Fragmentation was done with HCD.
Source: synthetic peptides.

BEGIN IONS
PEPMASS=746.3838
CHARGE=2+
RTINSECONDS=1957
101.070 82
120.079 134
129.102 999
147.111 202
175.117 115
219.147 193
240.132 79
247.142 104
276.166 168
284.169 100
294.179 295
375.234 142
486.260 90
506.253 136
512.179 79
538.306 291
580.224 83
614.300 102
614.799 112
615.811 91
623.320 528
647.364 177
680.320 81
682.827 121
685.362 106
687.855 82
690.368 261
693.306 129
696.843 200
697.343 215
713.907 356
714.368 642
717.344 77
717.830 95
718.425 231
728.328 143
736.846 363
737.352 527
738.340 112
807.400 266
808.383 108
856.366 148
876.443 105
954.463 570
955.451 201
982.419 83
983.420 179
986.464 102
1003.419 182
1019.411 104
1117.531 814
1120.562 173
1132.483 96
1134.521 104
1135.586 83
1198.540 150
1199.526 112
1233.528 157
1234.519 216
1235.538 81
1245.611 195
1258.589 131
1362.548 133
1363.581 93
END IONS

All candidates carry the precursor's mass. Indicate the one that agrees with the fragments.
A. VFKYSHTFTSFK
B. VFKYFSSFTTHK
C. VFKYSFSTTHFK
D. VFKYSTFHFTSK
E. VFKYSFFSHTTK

Answer: B (VFKYFSSFTTHK). How many b and y ions match? 10 for A, 13 for B, 10 for C, 9 for D and 10 for E.

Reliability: very strong, 99%
Peak identities: y1 147.111, y2 284.169, y4 486.260, y7 807.400, y8 954.463, y9 1117.531, y10 1245.611, y10++ 623.320, y11++ 696.843, b2 247.142, b3 375.234, b4 538.306, b5 685.362, y1-H2O 129.102, y10-H2O++ 614.300, y10-NH3++ 614.799, a2 219.147, Imm-F 120.079, y11++ iso1 697.343